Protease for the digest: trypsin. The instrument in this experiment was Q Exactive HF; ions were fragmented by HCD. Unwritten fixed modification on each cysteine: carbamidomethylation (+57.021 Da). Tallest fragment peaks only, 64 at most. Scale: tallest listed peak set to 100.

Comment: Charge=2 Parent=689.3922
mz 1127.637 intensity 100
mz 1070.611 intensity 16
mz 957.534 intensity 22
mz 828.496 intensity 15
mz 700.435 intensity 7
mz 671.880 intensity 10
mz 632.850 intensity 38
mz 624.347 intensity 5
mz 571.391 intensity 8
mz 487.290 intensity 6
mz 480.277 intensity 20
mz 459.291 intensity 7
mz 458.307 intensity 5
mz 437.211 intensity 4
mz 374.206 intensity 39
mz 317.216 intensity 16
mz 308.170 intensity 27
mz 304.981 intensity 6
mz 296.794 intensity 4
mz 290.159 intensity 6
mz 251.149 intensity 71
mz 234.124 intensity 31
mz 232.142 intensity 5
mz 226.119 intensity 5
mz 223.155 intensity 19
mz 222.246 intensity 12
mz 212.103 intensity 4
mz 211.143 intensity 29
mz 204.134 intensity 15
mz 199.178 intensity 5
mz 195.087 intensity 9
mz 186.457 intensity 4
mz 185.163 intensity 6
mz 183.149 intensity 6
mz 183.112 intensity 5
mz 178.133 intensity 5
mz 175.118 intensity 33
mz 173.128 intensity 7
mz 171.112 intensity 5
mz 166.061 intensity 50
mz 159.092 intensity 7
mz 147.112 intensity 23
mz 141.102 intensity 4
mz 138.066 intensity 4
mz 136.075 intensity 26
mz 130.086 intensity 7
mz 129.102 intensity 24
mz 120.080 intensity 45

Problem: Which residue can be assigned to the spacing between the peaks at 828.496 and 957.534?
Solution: The residue mass of glutamate (E) is 129.043, which matches the gap of 129.038.

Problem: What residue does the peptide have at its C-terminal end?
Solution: That is arginine (R).

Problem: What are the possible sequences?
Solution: IHGLEQELGLLR (confidence 99%)

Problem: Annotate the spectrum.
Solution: 171.112 (internal GL), 175.118 (y1), 195.087 (internal HG), 223.155 (a2), 251.149 (b2), 290.159 (b3-H2O), 308.170 (b3), 437.211 (internal HGLE), 458.307 (y4), 571.391 (y5), 632.850 (y11++), 700.435 (y6), 828.496 (y7), 957.534 (y8), 1070.611 (y9), 1127.637 (y10)